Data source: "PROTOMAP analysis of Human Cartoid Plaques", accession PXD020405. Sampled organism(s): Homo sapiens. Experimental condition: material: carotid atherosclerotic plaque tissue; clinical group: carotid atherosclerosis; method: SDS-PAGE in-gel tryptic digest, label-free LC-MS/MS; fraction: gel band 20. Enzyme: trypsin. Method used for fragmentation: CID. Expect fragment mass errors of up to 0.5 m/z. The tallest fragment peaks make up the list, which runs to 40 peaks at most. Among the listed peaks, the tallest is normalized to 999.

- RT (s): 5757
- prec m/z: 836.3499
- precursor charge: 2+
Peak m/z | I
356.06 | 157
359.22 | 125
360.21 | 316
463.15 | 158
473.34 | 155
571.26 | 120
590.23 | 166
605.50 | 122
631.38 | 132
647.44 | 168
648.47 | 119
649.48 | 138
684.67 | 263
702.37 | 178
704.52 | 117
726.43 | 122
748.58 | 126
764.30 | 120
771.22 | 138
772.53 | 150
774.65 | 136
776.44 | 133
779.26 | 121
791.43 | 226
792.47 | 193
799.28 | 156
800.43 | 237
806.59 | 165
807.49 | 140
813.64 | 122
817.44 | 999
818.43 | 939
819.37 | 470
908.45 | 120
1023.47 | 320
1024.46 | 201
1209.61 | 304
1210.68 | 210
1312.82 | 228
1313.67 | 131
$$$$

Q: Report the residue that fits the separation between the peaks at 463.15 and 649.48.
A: The difference is 186.33, which corresponds to tryptophan (W), residue mass 186.08.

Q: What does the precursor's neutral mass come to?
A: Mass (neutral) 1670.685 Da, computed as (m/z − 1.00728) × 2.

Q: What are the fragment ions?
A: y4 360.21 | y5 473.34 | y6 647.44 | y7 748.58 | y8 908.45 | y9 1023.47 | y10 1209.61 | y10^2+ 605.50 | b4 463.15 | b5 649.48 | b6 764.30 | y12-H2O^2+ 726.43 | b5-H2O 631.38 | y9 isotope 1024.46 | y10 isotope 1210.68

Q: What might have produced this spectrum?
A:
* DSM[+15.9949]IWDC[+57.0215]TC[+71.0371]IGAGR (prob. 90%)

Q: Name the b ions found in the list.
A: b4, b5 and b6.

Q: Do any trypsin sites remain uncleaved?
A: No, none.

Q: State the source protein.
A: Fibronectin (FN1, P02751), residues 117 to 130.

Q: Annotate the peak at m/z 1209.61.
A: The signal at m/z 1209.61 is annotated y10: the last 10 residues (WDCTCIGAGR), charge 1+.